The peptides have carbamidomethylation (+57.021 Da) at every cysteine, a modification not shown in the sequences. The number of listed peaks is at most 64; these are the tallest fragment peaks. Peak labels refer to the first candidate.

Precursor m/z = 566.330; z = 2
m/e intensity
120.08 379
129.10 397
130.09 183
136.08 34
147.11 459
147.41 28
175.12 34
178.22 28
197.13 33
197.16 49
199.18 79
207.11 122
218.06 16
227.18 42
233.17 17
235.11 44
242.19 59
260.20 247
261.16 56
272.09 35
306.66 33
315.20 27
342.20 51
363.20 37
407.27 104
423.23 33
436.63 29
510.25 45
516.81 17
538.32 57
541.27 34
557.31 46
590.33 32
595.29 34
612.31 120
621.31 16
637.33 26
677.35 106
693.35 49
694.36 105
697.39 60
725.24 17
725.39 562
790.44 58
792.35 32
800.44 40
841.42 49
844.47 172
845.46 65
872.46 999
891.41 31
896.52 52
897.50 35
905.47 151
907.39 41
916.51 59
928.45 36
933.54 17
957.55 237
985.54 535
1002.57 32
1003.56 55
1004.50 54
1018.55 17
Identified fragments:
  120.08 imm(F)
  129.10 y1-18
  130.09 y1-17
  147.11 y1
  233.17 int(LF-28)
  242.19 y2-18
  260.20 y2
  261.16 int(LF)
  306.66 b6^2
  363.20 b7^2
  407.27 y3
  516.81 y9^2
  541.27 b5
  595.29 b6-17
  612.31 b6
  697.39 a7
  725.39 b7
  844.47 a8
  845.46 a8 iso1
  872.46 b8
  933.54 y8
  957.55 a9
  985.54 b9
Likeliest peptide: (+42.01)-GVGREALFLK (confidence 80%) / something else (confidence 20%)
Measured neutral mass: 1130.645 Da

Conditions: The sample: run type: standard; material: synthetic tryptic peptide pool. Mass spectrometer Orbitrap Fusion ETD, fragmentation HCD. Origin: chemical peptide synthesis.